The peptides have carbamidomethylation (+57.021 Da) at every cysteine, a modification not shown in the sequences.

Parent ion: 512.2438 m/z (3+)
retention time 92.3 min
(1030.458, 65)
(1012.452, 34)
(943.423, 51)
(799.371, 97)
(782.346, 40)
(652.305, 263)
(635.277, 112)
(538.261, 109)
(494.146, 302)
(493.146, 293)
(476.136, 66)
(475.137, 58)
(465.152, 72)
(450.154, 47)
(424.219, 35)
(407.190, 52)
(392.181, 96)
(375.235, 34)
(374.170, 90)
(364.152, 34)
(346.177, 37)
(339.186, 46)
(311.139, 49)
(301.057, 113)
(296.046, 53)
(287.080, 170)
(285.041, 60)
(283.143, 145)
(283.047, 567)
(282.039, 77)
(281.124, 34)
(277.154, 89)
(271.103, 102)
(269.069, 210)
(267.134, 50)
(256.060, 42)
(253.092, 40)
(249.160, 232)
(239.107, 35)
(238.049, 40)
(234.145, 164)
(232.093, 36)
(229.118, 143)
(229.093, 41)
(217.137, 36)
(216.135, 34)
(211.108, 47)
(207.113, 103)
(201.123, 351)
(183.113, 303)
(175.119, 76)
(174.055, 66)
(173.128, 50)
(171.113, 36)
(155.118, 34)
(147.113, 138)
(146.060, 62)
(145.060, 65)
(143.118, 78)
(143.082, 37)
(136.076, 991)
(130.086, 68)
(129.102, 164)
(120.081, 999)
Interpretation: EVYLSGSFNNW[Trp->Kynurenin]SK
ID confidence: 90%
Alternatives: none
Share of listed intensity explained: 56%
Cleavages seen: 10 of 12
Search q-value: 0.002
Protein match: 5'-AMP-activated protein kinase subunit beta-1 (PRKAB1, Q9Y478)
Taxon: Homo sapiens
Precursor neutral mass: 1533.710 Da
Labelled peaks: 120.081 = immonium F, 136.076 = immonium Y, 201.123 = a2+, 652.305 = y5+, 249.160 = internal YL-CO, 234.145 = y2+, 129.102 = y1-H2O+, 229.118 = b2+, 147.113 = y1+, 635.277 = y5-NH3+, 538.261 = y4+, 799.371 = y6+, 392.181 = b3+, 374.170 = b3-H2O+, 277.154 = internal YL, 130.086 = y1-NH3+, 145.060 = internal SG, 1030.458 = y9+, 407.190 = y3-NH3+, 943.423 = y8+, 211.108 = b2-H2O+, 229.093 = internal NN, 782.346 = y6-NH3+, 232.093 = internal SGS, 424.219 = y3+, 216.135 = y2-H2O+, 1012.452 = y9-H2O+

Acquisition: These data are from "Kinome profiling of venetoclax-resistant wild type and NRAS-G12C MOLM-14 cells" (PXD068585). Source species: Homo sapiens. The study asks how acute myeloid leukemia cells become resistant to venetoclax and gilteritinib, with RAS pathway stimulation as the suspected cause. Kinome profiling by multiplexed kinase inhibitor bead enrichment compared MOLM-14 cells with wild type or G12C-mutant NRAS, either treatment-naive or venetoclax resistant. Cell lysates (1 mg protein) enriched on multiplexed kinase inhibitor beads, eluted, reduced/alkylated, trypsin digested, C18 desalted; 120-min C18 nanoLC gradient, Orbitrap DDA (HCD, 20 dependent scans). The sample: strain: MOLM-14; material: cells; genotype: NRAS G12C; extract: multiplexed kinase inhibitor bead enrichment. For digestion, trypsin was used. Measured on Q Exactive HF (HCD).